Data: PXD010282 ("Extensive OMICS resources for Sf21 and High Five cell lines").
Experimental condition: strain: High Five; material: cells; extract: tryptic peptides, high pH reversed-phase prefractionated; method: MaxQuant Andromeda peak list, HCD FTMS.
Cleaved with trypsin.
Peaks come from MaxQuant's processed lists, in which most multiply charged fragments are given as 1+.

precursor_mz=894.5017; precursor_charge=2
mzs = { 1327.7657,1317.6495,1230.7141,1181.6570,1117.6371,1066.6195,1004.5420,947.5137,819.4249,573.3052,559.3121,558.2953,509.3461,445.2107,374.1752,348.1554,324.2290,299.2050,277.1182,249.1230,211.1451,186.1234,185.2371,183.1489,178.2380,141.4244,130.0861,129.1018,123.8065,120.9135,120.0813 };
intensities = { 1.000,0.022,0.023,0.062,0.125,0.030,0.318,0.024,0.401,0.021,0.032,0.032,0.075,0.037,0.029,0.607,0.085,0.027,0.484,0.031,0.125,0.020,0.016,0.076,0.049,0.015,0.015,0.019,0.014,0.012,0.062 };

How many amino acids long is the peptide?
It has 16 residues.

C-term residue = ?
It is lysine (K).

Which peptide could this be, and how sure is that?
- FEALPLIGKPEFALDK - 99%

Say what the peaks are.
120.0813,imm F
129.1018,y1-H2O
130.0861,y1-NH3
183.1489,internal LP-CO
186.1234,internal GK
211.1451,internal LP
249.1230,a2
277.1182,b2
324.2290,internal LPL
348.1554,b3
445.2107,internal PEFA
509.3461,internal PLIGK
558.2953,b5
559.3121,y10 2+
819.4249,y7
947.5137,y8
1004.5420,y9
1066.6195,b10
1117.6371,y10
1230.7141,y11
1327.7657,y12

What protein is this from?
Pyrimidodiazepine synthase-like (LOC113501099, A0A7E5WB72, Trichoplusia ni), residues 178 to 193.

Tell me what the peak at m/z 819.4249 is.
m/z 819.4249 represents y7, namely the last 7 residues (PEFALDK), charge 1+.